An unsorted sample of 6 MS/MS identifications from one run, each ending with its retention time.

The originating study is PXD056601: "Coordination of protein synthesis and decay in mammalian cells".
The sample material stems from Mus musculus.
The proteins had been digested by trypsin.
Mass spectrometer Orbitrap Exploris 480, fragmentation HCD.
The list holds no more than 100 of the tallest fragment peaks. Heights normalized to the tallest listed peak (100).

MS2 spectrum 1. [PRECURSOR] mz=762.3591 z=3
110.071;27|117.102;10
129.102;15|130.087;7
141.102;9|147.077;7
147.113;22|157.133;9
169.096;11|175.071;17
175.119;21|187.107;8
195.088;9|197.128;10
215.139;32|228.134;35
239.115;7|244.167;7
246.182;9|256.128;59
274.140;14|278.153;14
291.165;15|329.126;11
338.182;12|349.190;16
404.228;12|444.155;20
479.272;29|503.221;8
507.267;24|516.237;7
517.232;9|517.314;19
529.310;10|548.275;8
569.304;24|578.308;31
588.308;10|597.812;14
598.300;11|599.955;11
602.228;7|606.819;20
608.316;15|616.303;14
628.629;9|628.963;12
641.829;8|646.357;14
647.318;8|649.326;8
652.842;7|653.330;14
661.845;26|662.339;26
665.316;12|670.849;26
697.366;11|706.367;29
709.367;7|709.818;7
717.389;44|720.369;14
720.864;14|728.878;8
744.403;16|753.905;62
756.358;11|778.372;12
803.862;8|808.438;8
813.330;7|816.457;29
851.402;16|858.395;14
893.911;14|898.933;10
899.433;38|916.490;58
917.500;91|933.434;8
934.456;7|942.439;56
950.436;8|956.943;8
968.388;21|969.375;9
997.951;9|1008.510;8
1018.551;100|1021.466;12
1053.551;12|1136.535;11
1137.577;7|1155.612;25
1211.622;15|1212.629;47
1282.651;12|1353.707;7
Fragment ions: [(110.071, "H immonium"), (129.102, "y1-H2O"), (130.087, "y1-NH3"), (147.077, "a2"), (147.113, "y1"), (175.071, "b2"), (256.128, "b3-H2O"), (274.140, "b3"), (278.153, "y2"), (329.126, "internal-PAC[+57.0215]"), (349.190, "y3"), (444.155, "internal-PAC[+57.0215]D"), (641.829, "y13^2"), (720.369, "y7"), (720.864, "y15^2"), (756.358, "parent-H2O^3"), (778.372, "y16^2"), (858.395, "y17^2"), (893.911, "y18^2"), (916.490, "y9"), (933.434, "y19-H2O^2"), (942.439, "y19^2"), (997.951, "y20-NH3^2"), (1053.551, "y10"), (1137.577, "y11-NH3"), (1211.622, "y12"), (1282.651, "y13"), (1353.707, "y14")]
Assignment: SSVQPAC[+57.0215]DSAAGTHPVGNTVAMK
ID confidence: confident, 99%
Another precursor seems to contribute: LAQGHTTVAELTQR, charge 2, m/z 762.91; its peaks: y1 175.119, y3 404.228, b5 507.267, b6 608.316, y6 717.389, y7 816.457, y8 917.500, b10 1008.510, y9 1018.551, y10 1155.612, y11 1212.629
tR = 62.3 min

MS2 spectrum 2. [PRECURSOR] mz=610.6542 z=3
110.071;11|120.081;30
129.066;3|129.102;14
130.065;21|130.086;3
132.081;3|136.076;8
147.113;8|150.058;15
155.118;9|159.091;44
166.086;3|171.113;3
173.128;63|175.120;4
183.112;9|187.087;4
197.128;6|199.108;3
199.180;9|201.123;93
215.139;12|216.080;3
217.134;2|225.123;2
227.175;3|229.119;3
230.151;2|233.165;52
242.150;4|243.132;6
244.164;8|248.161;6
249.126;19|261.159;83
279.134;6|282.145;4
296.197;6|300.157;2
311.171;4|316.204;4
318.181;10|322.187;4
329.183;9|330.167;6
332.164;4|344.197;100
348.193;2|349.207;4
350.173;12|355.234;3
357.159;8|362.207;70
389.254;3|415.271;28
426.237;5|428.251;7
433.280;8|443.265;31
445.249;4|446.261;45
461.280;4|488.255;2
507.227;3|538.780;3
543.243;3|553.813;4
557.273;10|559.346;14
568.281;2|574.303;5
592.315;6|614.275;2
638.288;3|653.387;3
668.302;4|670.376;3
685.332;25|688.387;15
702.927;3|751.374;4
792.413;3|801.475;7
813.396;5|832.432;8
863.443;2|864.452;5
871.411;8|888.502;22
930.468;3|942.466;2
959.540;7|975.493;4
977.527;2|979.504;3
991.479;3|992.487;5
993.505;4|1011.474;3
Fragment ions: [(129.102, "y1-H2O"), (130.086, "y1-NH3"), (147.113, "y1"), (159.091, "W immonium"), (183.112, "b2-NH3"), (230.151, "y2-H2O"), (248.161, "y2"), (282.145, "internal-PTT-H2O"), (300.157, "internal-PTT"), (311.171, "b3-H2O"), (329.183, "b3"), (330.167, "internal-SLE"), (349.207, "y3"), (357.159, "internal-PMQ"), (426.237, "b4"), (428.251, "y4-H2O"), (446.261, "y4"), (557.273, "b5"), (559.346, "y5"), (614.275, "internal-PMQWA"), (668.302, "b6-NH3"), (670.376, "y6-H2O"), (685.332, "b6"), (688.387, "y6"), (801.475, "y7"), (871.411, "b7"), (888.502, "y8"), (959.540, "y9"), (1011.474, "b9-H2O")]
Assignment: KAEPMQWASLELPTTK
ID confidence: confident, 99%
tR = 103.2 min

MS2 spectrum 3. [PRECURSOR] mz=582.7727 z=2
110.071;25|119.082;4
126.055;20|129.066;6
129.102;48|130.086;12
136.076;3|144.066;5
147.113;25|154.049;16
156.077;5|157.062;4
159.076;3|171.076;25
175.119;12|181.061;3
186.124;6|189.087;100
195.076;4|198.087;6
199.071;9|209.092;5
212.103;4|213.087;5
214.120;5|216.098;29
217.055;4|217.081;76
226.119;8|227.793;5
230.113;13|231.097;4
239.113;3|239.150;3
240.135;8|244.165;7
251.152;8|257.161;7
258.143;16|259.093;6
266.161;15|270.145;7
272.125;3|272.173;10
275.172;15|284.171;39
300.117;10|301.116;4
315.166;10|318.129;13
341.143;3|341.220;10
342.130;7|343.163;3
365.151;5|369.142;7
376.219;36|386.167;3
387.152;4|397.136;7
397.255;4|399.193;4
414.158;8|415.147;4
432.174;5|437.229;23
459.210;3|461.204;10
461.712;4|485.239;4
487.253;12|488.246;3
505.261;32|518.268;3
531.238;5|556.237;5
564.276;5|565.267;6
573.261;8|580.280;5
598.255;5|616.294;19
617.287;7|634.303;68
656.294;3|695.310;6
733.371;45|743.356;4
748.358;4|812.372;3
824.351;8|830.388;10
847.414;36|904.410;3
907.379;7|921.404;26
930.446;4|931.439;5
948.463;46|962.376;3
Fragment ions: [(129.102, "y1-H2O"), (130.086, "y1-NH3"), (147.113, "y1"), (186.124, "internal-NV-CO"), (189.087, "a2"), (198.087, "internal-TN-H2O"), (199.071, "b2-H2O"), (212.103, "internal-TQ-H2O"), (213.087, "internal-ET-H2O"), (214.120, "internal-NV"), (216.098, "internal-TN"), (217.081, "b2"), (230.113, "internal-TQ"), (231.097, "internal-ET"), (257.161, "y2-H2O"), (258.143, "y2-NH3"), (259.093, "internal-EE"), (275.172, "y2"), (300.117, "b3-H2O"), (315.166, "internal-TNV"), (318.129, "b3"), (343.163, "internal-NVE"), (376.219, "y3"), (414.158, "b4-H2O"), (415.147, "b4-NH3"), (432.174, "b4"), (459.210, "internal-VEET"), (487.253, "y4-H2O"), (505.261, "y4"), (531.238, "b5"), (616.294, "y5-H2O"), (634.303, "y5"), (733.371, "y6"), (830.388, "y7-NH3"), (847.414, "y7"), (930.446, "y8-H2O"), (931.439, "y8-NH3"), (948.463, "y8")]
Assignment: SETNVEETQK
ID confidence: confident, 99%
tR = 33.8 min

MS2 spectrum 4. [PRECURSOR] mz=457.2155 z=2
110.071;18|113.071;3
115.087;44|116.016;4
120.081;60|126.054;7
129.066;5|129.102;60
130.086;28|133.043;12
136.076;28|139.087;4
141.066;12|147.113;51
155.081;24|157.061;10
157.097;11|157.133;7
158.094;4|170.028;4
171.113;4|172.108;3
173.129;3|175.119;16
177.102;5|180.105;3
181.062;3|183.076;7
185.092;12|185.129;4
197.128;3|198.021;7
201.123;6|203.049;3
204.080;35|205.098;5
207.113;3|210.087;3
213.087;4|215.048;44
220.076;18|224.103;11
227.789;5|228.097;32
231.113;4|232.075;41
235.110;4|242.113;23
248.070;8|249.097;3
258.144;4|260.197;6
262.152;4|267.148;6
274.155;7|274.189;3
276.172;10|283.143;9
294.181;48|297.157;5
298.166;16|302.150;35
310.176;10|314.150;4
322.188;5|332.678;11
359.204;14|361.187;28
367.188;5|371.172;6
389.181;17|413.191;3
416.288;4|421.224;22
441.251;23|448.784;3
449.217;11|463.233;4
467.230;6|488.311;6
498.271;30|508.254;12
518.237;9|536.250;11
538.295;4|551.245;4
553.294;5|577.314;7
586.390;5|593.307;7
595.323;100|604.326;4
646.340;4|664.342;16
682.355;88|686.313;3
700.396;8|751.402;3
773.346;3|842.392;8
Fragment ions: [(120.081, "F immonium"), (129.102, "y1-H2O"), (130.086, "y1-NH3"), (133.043, "C(cam) immonium"), (147.113, "y1"), (155.081, "internal-PG"), (157.097, "internal-SP-CO"), (177.102, "internal-GF-CO"), (185.092, "internal-SP"), (204.080, "a2"), (205.098, "internal-GF"), (220.076, "internal-C[+57.0215]S-CO"), (224.103, "internal-SPG-H2O"), (232.075, "b2"), (242.113, "internal-SPG"), (248.070, "internal-C[+57.0215]S"), (276.172, "y2-H2O"), (294.181, "y2"), (298.166, "y5^2"), (302.150, "internal-PGF"), (332.678, "y6-H2O^2"), (389.181, "internal-SPGF"), (441.251, "y3"), (449.217, "internal-PGFF"), (498.271, "y4"), (595.323, "y5"), (664.342, "y6-H2O"), (682.355, "y6"), (842.392, "y7")]
Assignment: AC[+57.0215]SPGFFK
ID confidence: confident, 99%
tR = 70.3 min

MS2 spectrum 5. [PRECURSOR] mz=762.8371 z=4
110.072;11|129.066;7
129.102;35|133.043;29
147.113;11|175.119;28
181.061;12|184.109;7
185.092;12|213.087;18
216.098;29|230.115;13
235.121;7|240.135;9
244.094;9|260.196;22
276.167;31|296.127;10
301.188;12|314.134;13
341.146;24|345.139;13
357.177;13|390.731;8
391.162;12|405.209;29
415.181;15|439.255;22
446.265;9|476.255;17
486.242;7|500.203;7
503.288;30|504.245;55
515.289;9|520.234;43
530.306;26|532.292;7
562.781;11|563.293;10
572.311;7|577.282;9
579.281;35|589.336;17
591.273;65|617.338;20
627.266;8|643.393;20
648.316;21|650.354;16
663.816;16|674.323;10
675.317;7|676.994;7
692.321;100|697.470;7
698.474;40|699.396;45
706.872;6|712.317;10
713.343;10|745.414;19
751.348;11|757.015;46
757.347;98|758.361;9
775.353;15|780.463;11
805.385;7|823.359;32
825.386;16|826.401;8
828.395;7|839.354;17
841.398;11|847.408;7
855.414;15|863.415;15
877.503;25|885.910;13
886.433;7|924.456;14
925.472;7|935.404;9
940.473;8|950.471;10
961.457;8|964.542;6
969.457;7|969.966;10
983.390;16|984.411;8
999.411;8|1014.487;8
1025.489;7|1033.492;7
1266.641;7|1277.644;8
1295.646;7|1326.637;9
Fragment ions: [(110.072, "H immonium"), (133.043, "C(cam) immonium"), (175.119, "y1"), (216.098, "b2"), (276.167, "y2"), (296.127, "internal-EPS-H2O"), (314.134, "internal-EPS"), (341.146, "internal-PDQ"), (345.139, "b3"), (405.209, "y3"), (415.181, "internal-PSET"), (500.203, "y8^2"), (520.234, "y4"), (591.273, "y5"), (627.266, "internal-PSETPD"), (648.316, "b11^2"), (674.323, "y6-H2O"), (692.321, "y6"), (712.317, "b6"), (775.353, "y7-CH4SO"), (825.386, "b7"), (839.354, "y7"), (855.414, "b15^2"), (924.456, "b8"), (961.457, "b17^2"), (1025.489, "b18^2"), (1277.644, "b11-H2O"), (1295.646, "b11")]
Assignment: SQEMVHLVNKEPSETPDQC[+57.0215]M[+15.9949]TADETR
ID confidence: confident, 98%
tR = 67.3 min

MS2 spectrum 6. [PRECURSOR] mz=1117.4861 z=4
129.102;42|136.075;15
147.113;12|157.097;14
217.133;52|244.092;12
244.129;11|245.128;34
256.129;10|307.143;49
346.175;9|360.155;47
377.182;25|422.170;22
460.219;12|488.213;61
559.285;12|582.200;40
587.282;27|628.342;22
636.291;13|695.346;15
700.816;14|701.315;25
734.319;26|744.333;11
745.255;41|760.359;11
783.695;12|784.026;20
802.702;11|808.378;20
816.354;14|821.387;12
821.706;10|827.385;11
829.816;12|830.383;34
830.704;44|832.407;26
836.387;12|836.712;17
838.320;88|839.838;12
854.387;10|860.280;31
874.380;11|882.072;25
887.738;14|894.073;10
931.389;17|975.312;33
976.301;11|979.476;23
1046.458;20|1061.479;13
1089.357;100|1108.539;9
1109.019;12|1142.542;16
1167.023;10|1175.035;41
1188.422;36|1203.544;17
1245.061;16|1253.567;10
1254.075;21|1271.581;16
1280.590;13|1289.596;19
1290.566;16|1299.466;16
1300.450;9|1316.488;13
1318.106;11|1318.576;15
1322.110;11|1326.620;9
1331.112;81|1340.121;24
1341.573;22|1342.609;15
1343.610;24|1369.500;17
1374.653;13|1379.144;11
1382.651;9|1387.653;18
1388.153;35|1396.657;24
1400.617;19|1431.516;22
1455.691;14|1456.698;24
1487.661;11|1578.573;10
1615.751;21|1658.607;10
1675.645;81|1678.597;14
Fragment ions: [(129.102, "a2"), (136.075, "Y immonium"), (147.113, "y1"), (157.097, "b2"), (217.133, "internal-PF-CO"), (244.092, "internal-DQ"), (244.129, "b3"), (245.128, "internal-PF"), (307.143, "y2"), (346.175, "internal-PFT"), (360.155, "internal-PFD"), (422.170, "y3"), (488.213, "internal-PFDQ"), (582.200, "y4"), (587.282, "internal-PFDQV"), (636.291, "b11^2"), (695.346, "b7"), (700.816, "b12^2"), (734.319, "internal-PFTC[+57.0215]LD"), (744.333, "b13^2"), (745.255, "y5"), (783.695, "b20^3"), (784.026, "b20^3 isotope"), (802.702, "b21^3"), (808.378, "b14^2"), (829.816, "y13-NH3^2"), (832.407, "b8"), (836.387, "b22^3"), (838.320, "y13^2"), (860.280, "y6"), (975.312, "y7"), (979.476, "b9"), (1089.357, "y8"), (1109.019, "b19-NH3^2"), (1142.542, "b10"), (1175.035, "b20^2"), (1188.422, "y9"), (1203.544, "b21^2"), (1245.061, "b22-H2O^2"), (1253.567, "b11-H2O"), (1254.075, "b22^2"), (1271.581, "b11"), (1280.590, "b23-H2O^2"), (1289.596, "b23^2"), (1299.466, "y10-NH3"), (1316.488, "y10"), (1331.112, "b24-H2O^2"), (1340.121, "b24^2"), (1387.653, "b25-H2O^2"), (1388.153, "b25-NH3^2"), (1396.657, "b25^2"), (1400.617, "b12"), (1431.516, "y11"), (1487.661, "b13"), (1578.573, "y12"), (1615.751, "b14"), (1658.607, "y13-NH3"), (1675.645, "y13")]
Assignment: GVSLSNHHFYEESKPFTC[+57.0215]LDGTATIPFDQVNDDYC[+57.0215]DC[+57.0215]K
ID confidence: confident, 99%
tR = 108.2 min